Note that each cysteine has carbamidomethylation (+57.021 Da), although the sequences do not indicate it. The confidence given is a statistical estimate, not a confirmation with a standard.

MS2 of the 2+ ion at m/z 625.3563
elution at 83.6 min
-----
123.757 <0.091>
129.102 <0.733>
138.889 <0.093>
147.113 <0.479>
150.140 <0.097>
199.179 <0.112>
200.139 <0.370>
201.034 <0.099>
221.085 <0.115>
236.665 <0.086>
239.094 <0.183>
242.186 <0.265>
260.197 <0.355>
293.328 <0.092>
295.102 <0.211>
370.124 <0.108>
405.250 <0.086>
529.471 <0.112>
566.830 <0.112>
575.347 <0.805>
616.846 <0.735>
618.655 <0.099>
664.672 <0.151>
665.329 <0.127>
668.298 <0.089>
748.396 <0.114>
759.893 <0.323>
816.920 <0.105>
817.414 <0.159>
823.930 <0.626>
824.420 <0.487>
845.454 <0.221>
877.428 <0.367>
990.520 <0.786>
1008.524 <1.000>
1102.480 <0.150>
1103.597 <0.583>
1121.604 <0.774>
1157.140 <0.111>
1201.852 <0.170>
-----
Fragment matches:
y1-H2O	129.102
y1	147.113
b2	242.186
y2	260.197
b3	405.250
p-NH3²⁺	616.846
y6	845.454
b6	877.428
b7	990.520
y7	1008.524
b8	1103.597
y8	1121.604
Top candidate: KLYK(+100.02)DEIIK (confident, 99%)
Modified residues: succinylation on K4; Molecular formula: C58H96N12O18; Precursor error: +1.2 ppm; Intensity explained: 54%; Bond coverage: 6 of 8; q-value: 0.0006; Protein's organism: Saccharomyces cerevisiae; Neutral mass: 1248.698 Da

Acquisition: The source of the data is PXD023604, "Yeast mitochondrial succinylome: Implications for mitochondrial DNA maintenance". Origin (species): Saccharomyces cerevisiae. Experimental condition: material: mitochondria (mitoplasts); genotype: wild type; extract: anti-succinyllysine enrichment. Protein cleavage by trypsin. MS2 spectra: HCD, acquired on LTQ Orbitrap Elite.